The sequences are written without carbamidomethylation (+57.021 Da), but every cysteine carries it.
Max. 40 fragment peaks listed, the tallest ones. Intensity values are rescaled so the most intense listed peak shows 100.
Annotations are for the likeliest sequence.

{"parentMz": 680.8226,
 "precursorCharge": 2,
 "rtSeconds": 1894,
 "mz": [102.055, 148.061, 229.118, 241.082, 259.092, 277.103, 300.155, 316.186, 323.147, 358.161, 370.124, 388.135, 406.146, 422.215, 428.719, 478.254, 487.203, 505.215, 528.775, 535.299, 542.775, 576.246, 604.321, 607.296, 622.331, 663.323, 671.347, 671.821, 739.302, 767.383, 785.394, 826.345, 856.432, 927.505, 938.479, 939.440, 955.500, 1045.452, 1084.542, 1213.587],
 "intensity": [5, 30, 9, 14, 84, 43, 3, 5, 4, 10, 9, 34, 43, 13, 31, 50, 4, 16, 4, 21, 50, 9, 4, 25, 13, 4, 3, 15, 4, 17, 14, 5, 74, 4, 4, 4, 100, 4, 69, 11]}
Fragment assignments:
148.061,y1 +E
277.103,y2 +E
406.146,y3 +E
505.215,y4 +V
576.246,y5 +A
826.345,y7 +SY
323.147,b3 +NHA
422.215,b4 +V
535.299,b5 +L
622.331,b6 +S
785.394,b7 +Y
856.432,b8 +A
428.719,b8^2+
955.500,b9 +V
478.254,b9^2+
1084.542,b10 +E
542.775,b10^2+
1213.587,b11 +E
607.296,b11^2+
259.092,y2-H2O
388.135,y3-H2O
487.203,y4-H2O
604.321,b6-H2O
767.383,b7-H2O
938.479,b9-NH3
927.505,a9
671.821,p-H2O^2+
229.118,int. VE
300.155,int. AVE
358.161,int. VEE
102.055,imm. E
Peptide: NHAVLSYAVEEE
Match confidence: near certain, 99%
Other candidates: none
Modified residues: none; Formula: C59H89N15O22; Monoisotopic mass: 1359.6307 Da; Precursor error: -0.0 ppm; Share of listed intensity explained: 94%; Backbone bonds with an ion: 9 of 11; Observed mass: 1359.631 Da; Order not fixed by the main ion series: N1-A3

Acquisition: Sample conditions: run type: standard. The peptide ions were fragmented by HCD. Material: synthetic peptides.